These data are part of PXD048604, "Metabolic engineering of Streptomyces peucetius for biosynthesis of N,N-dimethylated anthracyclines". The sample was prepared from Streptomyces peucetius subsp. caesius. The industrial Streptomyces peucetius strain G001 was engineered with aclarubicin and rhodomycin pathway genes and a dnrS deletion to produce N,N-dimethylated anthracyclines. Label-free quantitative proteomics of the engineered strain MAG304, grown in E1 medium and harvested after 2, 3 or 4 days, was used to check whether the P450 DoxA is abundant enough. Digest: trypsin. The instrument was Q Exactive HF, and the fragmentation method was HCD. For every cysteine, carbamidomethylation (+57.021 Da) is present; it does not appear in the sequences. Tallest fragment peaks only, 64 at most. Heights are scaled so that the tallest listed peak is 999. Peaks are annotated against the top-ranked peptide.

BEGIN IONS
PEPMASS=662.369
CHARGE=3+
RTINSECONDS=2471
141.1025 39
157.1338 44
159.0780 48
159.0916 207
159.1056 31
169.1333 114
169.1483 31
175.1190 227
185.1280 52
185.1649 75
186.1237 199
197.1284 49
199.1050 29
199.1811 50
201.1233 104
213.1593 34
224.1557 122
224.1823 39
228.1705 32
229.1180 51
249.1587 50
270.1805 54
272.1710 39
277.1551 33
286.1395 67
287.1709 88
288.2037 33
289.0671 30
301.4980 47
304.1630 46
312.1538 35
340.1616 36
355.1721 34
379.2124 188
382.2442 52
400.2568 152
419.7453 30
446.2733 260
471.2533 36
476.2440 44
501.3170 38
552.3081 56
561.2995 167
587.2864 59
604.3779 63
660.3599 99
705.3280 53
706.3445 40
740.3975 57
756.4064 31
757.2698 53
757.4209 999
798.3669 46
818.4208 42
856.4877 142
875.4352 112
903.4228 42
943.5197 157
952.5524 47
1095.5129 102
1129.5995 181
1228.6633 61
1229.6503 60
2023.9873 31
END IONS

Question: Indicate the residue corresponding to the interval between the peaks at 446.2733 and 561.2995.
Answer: Gap: 115.0262 | Match: aspartate (D) | Residue mass: 115.0269

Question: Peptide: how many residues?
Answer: Peptide length = 19 residues.

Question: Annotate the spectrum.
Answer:
175.12 → y1 +R
446.27 → y4 +TAV
561.30 → y5 +D
943.52 → y9
159.08 → b2 +TG
287.17 → b3 +K
400.26 → b4 +I
757.42 → b8
379.21 → b8^2
856.49 → b9 +V
1129.60 → b11 +WS
1228.66 → b12 +V
382.24 → b4-H2O
740.40 → b8-NH3
419.75 → b9-H2O^2
169.13 → internal VP-CO
186.12 → internal GK
197.13 → internal VP
228.17 → internal KV
286.14 → internal IGD
312.15 → internal PVD
159.09 → W immonium

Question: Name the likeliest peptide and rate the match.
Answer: TGKIGDGKVWSVPVDTAVR (secure)

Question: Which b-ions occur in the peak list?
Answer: b2, b3, b4, b8, b9, b11 and b12.

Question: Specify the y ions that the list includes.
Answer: y1, y4, y5 and y9.